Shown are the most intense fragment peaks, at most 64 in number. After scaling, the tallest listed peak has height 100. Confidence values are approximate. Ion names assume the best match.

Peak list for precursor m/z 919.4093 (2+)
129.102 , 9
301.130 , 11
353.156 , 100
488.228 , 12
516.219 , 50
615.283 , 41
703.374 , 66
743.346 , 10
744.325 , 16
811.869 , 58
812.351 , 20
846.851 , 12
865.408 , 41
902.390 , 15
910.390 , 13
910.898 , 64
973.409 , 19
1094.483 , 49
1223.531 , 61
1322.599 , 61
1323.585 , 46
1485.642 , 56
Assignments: 129.102 is y1-H2O; 301.130 is internal-HY; 353.156 is b3; 488.228 is a4; 516.219 is b4; 615.283 is b5; 743.346 is y13(2+); 744.325 is b6; 811.869 is y14(2+); 865.408 is y7; 910.390 is precursor-H2O(2+); 910.898 is precursor-NH3(2+); 973.409 is b9; 1094.483 is y10; 1223.531 is y11; 1322.599 is y12; 1485.642 is y13
Assignment: TNHYVEGGDFGNREDK [good, 90%]
Chemical formula: C77H112N24O29; Share of listed intensity explained: 81%; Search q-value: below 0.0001; Source protein: Large ribosomal subunit protein uL30 (100122272, A0A7M7QV56); Location: 244-259; Taxon: Nasonia vitripennis; Precursor neutral mass: 1836.804 Da

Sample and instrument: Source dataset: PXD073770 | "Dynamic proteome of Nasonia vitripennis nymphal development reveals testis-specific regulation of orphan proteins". The sample under study is from Nasonia vitripennis. Digestion of the proteins employed trypsin. Instrument: Q Exactive HF.